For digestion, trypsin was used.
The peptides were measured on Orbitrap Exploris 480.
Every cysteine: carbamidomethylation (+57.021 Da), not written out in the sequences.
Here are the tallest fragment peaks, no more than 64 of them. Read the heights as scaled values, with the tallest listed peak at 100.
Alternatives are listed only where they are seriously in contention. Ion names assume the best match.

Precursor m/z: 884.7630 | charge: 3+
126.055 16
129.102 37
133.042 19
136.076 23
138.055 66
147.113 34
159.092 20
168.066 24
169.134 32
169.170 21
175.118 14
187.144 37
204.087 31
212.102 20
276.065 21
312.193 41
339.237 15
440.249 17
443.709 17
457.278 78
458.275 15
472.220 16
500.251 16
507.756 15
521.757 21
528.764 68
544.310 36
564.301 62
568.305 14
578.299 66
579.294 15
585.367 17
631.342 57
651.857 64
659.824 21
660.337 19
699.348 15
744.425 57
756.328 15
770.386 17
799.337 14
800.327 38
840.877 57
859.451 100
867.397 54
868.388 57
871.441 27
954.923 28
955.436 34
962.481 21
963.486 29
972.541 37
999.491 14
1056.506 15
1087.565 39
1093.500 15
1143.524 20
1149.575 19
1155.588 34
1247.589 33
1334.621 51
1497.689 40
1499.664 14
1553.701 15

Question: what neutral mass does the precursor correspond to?
Result 2651.267 Da; calc: (m/z − 1.00728) × 3.

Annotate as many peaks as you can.
129.102: y(1)-H2O; 133.042: immonium C(cam); 136.076: immonium Y; 147.113: y(1); 212.102: PN internal; 276.065: CD internal; 440.249: y(4)-NH3; 457.278: y(4); 500.251: b(9)^2; 528.764: b(10)^2; 544.310: y(5); 578.299: b(11)^2; 631.342: y(6); 659.824: b(12)^2; 744.425: y(7); 840.877: b(15)^2; 859.451: y(8); 871.441: b(8); 954.923: b(17)^2; 972.541: y(9); 999.491: b(9); 1056.506: b(10); 1087.565: y(10); 1143.524: y(20)^2; 1155.588: b(11); 1247.589: y(11); 1334.621: y(12); 1497.689: y(13)

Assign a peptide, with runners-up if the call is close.
LGPVTHEHQGVYSCDIDLSSPNVK, 99%

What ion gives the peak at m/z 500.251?
Ion b(9)^2 is the peak at m/z 500.251: the first 9 residues (LGPVTHEHQ), charge 2+.